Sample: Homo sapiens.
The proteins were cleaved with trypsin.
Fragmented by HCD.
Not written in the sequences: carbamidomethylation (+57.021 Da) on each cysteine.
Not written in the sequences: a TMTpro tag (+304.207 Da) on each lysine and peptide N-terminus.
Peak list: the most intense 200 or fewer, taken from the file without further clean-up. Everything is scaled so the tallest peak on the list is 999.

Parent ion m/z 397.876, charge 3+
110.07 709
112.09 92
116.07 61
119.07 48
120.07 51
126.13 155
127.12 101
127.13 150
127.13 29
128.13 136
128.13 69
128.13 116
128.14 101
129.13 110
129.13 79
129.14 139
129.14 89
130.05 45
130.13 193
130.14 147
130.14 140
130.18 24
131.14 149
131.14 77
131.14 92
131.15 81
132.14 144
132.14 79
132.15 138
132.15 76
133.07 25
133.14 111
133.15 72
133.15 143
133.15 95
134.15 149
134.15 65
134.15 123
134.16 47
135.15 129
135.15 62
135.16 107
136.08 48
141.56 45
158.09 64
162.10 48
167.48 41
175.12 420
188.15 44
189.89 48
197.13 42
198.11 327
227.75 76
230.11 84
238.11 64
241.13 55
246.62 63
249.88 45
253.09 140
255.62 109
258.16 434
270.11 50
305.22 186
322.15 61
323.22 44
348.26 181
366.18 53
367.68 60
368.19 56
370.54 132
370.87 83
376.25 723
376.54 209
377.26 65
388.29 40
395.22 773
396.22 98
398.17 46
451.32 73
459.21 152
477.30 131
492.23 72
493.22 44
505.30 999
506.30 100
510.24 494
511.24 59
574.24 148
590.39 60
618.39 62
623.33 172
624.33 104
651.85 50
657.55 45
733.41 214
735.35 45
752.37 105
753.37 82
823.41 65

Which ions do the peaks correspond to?
* 175.12 = y1
* 322.15 = y2
* 459.21 = y3
* 230.11 = y3^2
* 574.24 = y4
* 376.25 = b1
* 505.30 = b2
* 733.41 = b4
* 158.09 = y1-NH3
* 258.16 = y2-CH4SO
* 395.22 = y3-CH4SO
* 198.11 = y3-CH4SO^2
* 510.24 = y4-CH4SO
* 623.33 = y5-CH4SO
* 752.37 = y6-CH4SO
* 348.26 = a1
* 477.30 = a2
* 590.39 = a3
* 376.54 = precursor-CH4SO^3
* 253.09 = DH internal
* 366.18 = LDH internal
* 110.07 = immonium H
* 112.09 = immonium R-NH3
* 305.22 = intact tag
* 126.13 = tag reporter
* 127.12 = tag reporter
* 127.13 = tag reporter
* 127.13 = tag reporter
* 128.13 = tag reporter
* 128.13 = tag reporter
* 128.13 = tag reporter
* 128.14 = tag reporter
* 129.13 = tag reporter
* 129.13 = tag reporter
* 129.14 = tag reporter
* 129.14 = tag reporter
* 130.13 = tag reporter
* 130.14 = tag reporter
* 130.14 = tag reporter
* 131.14 = tag reporter
* 131.14 = tag reporter
* 131.14 = tag reporter
* 131.15 = tag reporter
* 132.14 = tag reporter
* 132.14 = tag reporter
* 132.15 = tag reporter
* 132.15 = tag reporter
* 133.14 = tag reporter
* 133.15 = tag reporter
* 133.15 = tag reporter
* 133.15 = tag reporter
* 134.15 = tag reporter
* 134.15 = tag reporter
* 134.15 = tag reporter
* 134.16 = tag reporter
* 135.15 = tag reporter
* 135.15 = tag reporter
* 135.16 = tag reporter
* 377.26 = b1 isotope
* 396.22 = y3-CH4SO isotope
* 506.30 = b2 isotope
* 511.24 = y4-CH4SO isotope
* 624.33 = y5-CH4SO isotope
* 753.37 = y6-CH4SO isotope

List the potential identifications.
AELDHM[+15.9949]R (prob. 99%)

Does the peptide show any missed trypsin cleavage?
No, none.

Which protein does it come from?
Liprin-alpha-1 (PPFIA1, Q13136), residues 509 to 515.

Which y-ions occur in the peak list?
y1, y2, y3 and y4.

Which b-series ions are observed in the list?
b1, b2 and b4.